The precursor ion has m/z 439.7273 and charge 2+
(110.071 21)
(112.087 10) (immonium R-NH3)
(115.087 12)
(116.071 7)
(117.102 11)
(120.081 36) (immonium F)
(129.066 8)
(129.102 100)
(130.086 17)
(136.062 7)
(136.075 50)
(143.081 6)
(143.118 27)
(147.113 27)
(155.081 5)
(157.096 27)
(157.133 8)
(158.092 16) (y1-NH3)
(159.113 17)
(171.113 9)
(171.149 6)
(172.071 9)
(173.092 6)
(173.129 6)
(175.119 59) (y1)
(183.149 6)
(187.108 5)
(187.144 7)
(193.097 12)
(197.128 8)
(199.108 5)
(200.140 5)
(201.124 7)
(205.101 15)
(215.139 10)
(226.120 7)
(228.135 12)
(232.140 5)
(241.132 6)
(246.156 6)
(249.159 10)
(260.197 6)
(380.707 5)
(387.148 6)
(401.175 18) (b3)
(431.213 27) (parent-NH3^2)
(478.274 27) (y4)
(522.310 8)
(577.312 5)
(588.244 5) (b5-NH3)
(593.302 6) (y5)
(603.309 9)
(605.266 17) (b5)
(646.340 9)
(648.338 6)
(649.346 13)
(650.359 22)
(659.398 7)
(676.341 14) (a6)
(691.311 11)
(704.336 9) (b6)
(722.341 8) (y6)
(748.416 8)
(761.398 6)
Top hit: REDFGVR 0.99
Formula: C37H59N13O12 | Calculated monoisotopic mass: 877.4406 Da | Precursor error: -0.6 ppm | Backbone bonds with an ion: 5 of 6 | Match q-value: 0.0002 | Measured neutral mass: 877.440 Da | Stretches of unproven order: F4-G5

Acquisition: Experimental condition: organism: human gut metagenome; material: feces (ex vivo cultured gut microbiota). Protein cleavage by trypsin. Mass spectrometer Orbitrap Exploris 480, fragmentation HCD.